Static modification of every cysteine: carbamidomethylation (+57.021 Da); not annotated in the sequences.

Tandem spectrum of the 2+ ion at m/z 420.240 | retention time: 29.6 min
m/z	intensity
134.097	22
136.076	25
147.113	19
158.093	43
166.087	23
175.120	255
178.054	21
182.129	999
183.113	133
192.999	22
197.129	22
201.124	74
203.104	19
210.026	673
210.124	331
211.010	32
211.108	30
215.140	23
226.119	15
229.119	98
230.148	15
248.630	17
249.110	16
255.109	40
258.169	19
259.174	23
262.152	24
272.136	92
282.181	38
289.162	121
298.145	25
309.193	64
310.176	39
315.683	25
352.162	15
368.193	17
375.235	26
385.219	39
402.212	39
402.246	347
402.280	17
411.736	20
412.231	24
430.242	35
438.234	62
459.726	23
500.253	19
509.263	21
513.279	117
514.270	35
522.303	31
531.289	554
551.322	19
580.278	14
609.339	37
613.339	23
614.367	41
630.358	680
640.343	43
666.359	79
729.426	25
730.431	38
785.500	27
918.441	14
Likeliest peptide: no peptide assigned
Neutral mass: 838.465 Da

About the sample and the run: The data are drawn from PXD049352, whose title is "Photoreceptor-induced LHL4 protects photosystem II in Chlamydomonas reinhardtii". The specimen is from Chlamydomonas reinhardtii. Proteins were cut into peptides with trypsin. Mass spectrometer: Orbitrap Exploris 480.